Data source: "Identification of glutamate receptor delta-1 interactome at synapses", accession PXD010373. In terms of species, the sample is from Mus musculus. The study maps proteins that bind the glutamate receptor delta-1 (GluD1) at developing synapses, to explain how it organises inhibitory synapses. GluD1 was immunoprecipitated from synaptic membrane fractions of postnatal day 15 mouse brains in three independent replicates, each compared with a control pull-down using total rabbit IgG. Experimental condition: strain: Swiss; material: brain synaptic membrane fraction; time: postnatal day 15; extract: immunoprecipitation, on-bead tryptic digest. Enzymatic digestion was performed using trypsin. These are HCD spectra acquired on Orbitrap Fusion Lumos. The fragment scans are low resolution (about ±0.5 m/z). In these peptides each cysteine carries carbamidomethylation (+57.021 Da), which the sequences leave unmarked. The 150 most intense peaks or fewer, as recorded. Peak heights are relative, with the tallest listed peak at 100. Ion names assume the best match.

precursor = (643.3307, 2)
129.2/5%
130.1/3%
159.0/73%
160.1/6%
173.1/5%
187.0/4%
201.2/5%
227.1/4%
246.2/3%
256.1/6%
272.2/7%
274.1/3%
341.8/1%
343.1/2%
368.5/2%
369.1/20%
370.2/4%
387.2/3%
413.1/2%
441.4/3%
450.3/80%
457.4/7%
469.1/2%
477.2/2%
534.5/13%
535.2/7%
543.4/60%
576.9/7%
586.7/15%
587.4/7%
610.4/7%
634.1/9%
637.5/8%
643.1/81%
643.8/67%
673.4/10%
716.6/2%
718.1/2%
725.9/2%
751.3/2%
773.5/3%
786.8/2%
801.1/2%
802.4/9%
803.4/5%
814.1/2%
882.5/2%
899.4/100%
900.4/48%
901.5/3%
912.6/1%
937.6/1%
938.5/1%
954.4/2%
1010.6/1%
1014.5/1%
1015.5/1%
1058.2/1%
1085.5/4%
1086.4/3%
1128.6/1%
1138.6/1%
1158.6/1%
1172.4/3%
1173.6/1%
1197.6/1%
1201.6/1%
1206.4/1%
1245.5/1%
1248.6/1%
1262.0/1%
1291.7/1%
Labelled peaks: 272.2 [y2], 457.4 [y4], 673.4 [y6], 802.4 [y7], 899.4 [y8], 450.3 [y8 2+], 1085.5 [y9], 543.4 [y9 2+], 586.7 [y10 2+], 201.2 [b2], 387.2 [b3], 1014.5 [b9], 882.5 [y8-NH3], 534.5 [y9-H2O 2+], 369.1 [b3-H2O], 634.1 [prec-H2O 2+], 159.0 [imm W], 803.4 [y7 iso1], 900.4 [y8 iso1], 1086.4 [y9 iso1]
Putative peptide: LSWPESEGKPR (99%)
Calculated monoisotopic mass: 1284.6463 Da; Explained intensity: 63%; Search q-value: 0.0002; From protein: Arf-GAP with GTPase, ANK repeat and PH domain-containing protein 2 (Agap2, Q3UHD9); Observed mass: 1284.647 Da; Order taken from the database: S6-E7, G8-K9, P10-R11